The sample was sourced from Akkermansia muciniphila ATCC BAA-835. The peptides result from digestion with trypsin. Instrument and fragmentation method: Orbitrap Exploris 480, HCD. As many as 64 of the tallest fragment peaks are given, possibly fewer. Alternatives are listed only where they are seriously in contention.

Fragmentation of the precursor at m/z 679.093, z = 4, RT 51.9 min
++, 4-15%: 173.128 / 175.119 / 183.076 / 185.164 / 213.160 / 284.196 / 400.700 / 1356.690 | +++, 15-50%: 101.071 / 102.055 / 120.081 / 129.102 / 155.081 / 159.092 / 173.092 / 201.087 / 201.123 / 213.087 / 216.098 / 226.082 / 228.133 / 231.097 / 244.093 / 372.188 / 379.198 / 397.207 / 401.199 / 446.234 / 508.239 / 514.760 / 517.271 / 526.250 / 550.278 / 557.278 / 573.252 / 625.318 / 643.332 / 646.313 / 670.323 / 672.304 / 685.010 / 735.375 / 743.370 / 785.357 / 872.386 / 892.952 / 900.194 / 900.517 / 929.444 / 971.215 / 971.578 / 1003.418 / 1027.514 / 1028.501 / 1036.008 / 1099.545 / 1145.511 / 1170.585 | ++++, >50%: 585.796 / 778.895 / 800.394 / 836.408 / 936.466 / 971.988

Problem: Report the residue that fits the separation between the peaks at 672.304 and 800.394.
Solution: A difference of 128.090 is observed; it matches lysine (K), residue mass 128.095.

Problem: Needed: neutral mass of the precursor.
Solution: 2712.343 Da, obtained as 4 × (m/z − 1.00728).

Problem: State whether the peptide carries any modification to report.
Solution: No modification to report.

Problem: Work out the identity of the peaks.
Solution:
y5: 557.28
y6 +D: 672.30
y7 +K: 800.39
y7^2: 400.70
y9 +VE: 1028.50
y9^2: 514.76
y10 +A: 1099.55
y10^2: 550.28
y11 +A: 1170.59
y11^2: 585.80
y12 +W: 1356.69
y13^2 +L: 735.38
y14^2 +S: 778.90
y15^2 +D: 836.41
y16^2 +L: 892.95
y17^2 +S: 936.47
y18^2 +A: 971.99
y19^2 +Q: 1036.01
b2 +EA: 201.09
b6: 643.33
b9 +QAS: 929.44
y12-NH3^2: 670.32
y19-NH3^2: 1027.51
b2-H2O: 183.08
b4-H2O: 397.21
b5-H2O: 526.25
b6-H2O: 625.32
a1: 102.06
a2: 173.09
internal-SL-CO: 173.13
internal-SL: 201.12
internal-TE-H2O: 213.09
internal-VQ: 228.13
internal-TE: 231.10
imm Q: 101.07
imm W: 159.09

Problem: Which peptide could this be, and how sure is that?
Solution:
  EALTEVQASLDSLWAAVEKDAHSRS (99%)